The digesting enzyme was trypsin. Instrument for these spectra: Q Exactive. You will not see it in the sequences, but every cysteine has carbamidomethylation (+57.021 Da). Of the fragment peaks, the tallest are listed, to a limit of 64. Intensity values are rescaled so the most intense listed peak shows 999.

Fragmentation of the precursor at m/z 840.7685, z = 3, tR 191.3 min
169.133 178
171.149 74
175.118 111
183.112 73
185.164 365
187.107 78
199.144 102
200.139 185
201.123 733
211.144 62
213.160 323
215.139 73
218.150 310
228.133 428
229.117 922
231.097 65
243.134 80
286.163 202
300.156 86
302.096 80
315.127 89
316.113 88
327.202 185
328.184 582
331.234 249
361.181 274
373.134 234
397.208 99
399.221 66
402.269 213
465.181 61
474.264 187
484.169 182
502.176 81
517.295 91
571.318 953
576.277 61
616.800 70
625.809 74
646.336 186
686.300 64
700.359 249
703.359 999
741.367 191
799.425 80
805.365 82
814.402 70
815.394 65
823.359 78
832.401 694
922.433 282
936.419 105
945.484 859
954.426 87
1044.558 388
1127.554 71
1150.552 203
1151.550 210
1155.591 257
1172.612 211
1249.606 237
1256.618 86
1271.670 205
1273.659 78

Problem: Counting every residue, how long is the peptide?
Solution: Its length is 24 residues.

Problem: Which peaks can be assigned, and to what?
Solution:
  218.15 y_2 +AK
  331.23 y_3 +I
  402.27 y_4 +A
  517.30 y_5 +D
  646.34 y_6 +E
  703.36 y_7 +G
  832.40 y_8 +E
  945.48 y_9 +L
  1044.56 y_10 +V
  1172.61 y_11 +Q
  1271.67 y_12 +V
  229.12 b_2 +DL
  328.18 b_3 +V
  954.43 b_9
  1150.55 b_11 +PV
  1249.61 b_12 +V
  200.14 y_2-H2O
  1155.59 y_11-NH3
  397.21 b_4-H2O
  936.42 b_9-H2O
  201.12 a_2
  171.15 int VV-CO
  185.16 int LV-CO
  187.11 int VS
  199.14 int VV
  213.16 int LV
  215.14 int LE-CO
  228.13 int VQ
  243.13 int LE
  300.16 int LEG
  302.10 int GED
  316.11 int EGE
  327.20 int VVQ
  373.13 int GEDA
  399.22 int VLEG
  1151.55 b_11 isotope

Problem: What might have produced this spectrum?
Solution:
#1 DLVSFM[+15.9949]TSGPVVVQVLEGEDAIAK [99%]

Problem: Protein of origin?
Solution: Nucleoside diphosphate kinase (ndk, Q59636), residues 62 to 85.